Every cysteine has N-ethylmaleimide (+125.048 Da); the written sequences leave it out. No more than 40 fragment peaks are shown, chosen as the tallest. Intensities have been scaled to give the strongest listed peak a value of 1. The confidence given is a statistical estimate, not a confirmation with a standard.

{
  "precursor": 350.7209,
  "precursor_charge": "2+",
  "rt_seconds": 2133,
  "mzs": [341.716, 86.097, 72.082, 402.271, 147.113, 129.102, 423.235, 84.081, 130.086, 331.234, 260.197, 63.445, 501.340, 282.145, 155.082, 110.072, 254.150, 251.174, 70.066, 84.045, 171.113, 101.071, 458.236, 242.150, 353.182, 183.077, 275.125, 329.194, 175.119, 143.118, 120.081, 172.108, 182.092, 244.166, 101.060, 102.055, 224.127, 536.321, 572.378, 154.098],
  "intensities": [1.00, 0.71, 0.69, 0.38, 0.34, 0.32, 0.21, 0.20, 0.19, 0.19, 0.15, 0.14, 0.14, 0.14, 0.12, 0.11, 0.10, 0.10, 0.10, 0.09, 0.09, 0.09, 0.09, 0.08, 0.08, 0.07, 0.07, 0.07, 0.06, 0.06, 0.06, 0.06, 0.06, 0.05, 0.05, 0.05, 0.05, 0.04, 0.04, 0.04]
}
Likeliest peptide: QAVAALK
Probability: 99%
Modified residues: none; Calculated mass: 699.4279 Da; Error: -1.0 ppm; Share of listed intensity explained: 82%; Bond coverage: 6 of 6; Precursor neutral mass: 699.427 Da
Explained peaks: {"72.082": "Imm-V", "84.045": "Imm-Q-NH3", "84.081": "Imm-K-NH3", "86.097": "Imm-L/I", "101.071": "a1+", "129.102": "y1-H2O+", "130.086": "y1-NH3+", "143.118": "internal AV-CO", "147.113": "y1+", "171.113": "internal AV", "172.108": "a2+", "182.092": "b2-H2O+", "183.077": "b2-NH3+", "242.150": "internal AVA", "251.174": "y5++", "260.197": "y2+", "282.145": "b3-NH3+", "331.234": "y3+", "341.716": "prec-H2O++", "353.182": "b4-NH3+", "402.271": "y4+", "423.235": "b5-H2O+", "501.340": "y5+", "536.321": "b6-H2O+", "572.378": "y6+"}

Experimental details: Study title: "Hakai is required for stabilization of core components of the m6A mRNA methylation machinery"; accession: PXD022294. Taxon: Drosophila melanogaster. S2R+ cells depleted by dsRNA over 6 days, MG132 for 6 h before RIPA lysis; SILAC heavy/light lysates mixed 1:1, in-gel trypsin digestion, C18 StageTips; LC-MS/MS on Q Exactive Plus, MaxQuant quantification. The sample: strain: S2R+; material: cells; genotype: control knockdown (lacZ dsRNA). Protease for the digest: trypsin. Setup: Q Exactive Plus, HCD.